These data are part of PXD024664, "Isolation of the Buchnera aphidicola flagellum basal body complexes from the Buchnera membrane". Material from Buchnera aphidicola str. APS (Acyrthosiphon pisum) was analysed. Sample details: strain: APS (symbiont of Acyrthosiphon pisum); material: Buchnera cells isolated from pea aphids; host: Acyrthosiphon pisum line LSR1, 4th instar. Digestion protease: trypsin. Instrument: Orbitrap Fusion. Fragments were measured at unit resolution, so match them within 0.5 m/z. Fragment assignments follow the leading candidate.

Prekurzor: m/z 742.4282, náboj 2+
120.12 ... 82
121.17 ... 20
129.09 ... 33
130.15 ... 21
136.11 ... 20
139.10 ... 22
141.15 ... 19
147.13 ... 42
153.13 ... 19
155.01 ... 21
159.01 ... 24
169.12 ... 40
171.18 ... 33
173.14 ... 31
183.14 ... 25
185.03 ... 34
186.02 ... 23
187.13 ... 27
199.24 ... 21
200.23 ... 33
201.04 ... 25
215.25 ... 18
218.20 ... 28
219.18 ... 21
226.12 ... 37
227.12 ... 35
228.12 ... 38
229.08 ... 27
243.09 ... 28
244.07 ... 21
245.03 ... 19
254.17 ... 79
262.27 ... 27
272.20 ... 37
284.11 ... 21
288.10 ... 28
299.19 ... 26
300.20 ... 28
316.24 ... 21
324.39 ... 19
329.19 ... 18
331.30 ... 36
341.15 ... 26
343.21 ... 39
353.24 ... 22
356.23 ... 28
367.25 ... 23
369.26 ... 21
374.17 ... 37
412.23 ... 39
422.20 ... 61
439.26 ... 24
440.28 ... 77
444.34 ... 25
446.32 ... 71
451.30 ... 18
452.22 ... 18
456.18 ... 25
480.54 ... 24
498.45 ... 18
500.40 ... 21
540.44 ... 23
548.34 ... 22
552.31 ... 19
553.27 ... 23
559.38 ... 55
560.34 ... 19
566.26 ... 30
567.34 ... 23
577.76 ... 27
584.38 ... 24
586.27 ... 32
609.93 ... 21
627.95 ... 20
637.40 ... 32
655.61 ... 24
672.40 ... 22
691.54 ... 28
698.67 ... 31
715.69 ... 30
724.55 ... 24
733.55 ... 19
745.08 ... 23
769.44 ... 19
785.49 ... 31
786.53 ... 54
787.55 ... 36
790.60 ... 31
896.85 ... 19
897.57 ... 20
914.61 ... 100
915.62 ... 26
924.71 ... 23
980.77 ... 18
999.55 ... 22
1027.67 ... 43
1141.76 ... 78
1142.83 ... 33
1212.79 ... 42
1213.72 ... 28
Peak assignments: {"147.13": "y1+", "218.20": "y2+", "331.30": "y3+", "446.32": "y4+", "559.38": "y5+", "672.40": "y6+", "786.53": "y7+", "914.61": "y8+", "1027.67": "y9+", "1141.76": "y10+", "1212.79": "y11+", "159.01": "b2+", "272.20": "b3+", "343.21": "b4+", "129.09": "y1-H2O+", "200.23": "y2-H2O+", "141.15": "b2-H2O+", "254.17": "b3-H2O+", "439.26": "b5-H2O+", "440.28": "b5-NH3+", "552.31": "b6-H2O+", "553.27": "b6-NH3+", "897.57": "y8-NH3+ or a9+", "733.55": "parent-H2O++", "560.34": "y5+ iso1", "915.62": "y8+ iso1", "1142.83": "y10+ iso1", "1213.72": "y11+ iso1"}
Best match: GTLANIQNIIDLAK
Estimated confidence: 0.99
Elemental formula: C65H114N18O21
Monoisotopic mass: 1482.8406 Da
Precursor mass error: +0.8 ppm
Protein: Uncharacterized sugar kinase BU060 (BU060, P57168)
Neutral mass: 1482.842 Da
Order taken from the database: G1-T2